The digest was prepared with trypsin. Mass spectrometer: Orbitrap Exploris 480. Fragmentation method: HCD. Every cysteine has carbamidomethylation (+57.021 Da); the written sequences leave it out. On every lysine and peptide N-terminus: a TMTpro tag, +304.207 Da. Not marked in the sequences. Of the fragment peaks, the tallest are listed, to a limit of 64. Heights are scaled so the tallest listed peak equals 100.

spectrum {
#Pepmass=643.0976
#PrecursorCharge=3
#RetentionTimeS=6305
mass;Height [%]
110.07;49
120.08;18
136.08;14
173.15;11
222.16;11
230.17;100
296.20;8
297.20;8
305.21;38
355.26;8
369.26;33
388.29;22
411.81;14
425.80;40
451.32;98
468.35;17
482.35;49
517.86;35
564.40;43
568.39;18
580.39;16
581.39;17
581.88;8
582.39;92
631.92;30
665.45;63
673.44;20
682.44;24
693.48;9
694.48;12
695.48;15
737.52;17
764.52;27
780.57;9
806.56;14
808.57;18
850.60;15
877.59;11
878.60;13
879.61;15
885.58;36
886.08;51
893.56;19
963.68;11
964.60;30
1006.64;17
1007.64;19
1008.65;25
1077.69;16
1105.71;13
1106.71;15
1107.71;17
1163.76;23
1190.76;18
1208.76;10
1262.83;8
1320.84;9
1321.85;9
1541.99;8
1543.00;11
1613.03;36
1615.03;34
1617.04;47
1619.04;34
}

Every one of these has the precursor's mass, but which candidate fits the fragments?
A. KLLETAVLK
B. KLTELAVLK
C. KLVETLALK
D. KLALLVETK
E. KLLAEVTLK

E, namely KLLAEVTLK.

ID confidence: very high
Fragment matches: 305.21 = intact tag; 369.26 = b1++; 425.80 = b2++; 451.32 = y1; 482.35 = b3++; 517.86 = b4++; 564.40 = y2; 582.39 = b5++; 631.92 = b6++; 665.45 = y3; 673.44 = b7-H2O++; 682.44 = b7++; 737.52 = b1; 764.52 = y4; 850.60 = b2; 893.56 = y5; 963.68 = b3; 964.60 = y6; 1077.69 = y7; 1163.76 = b5; 1190.76 = y8; 1262.83 = b6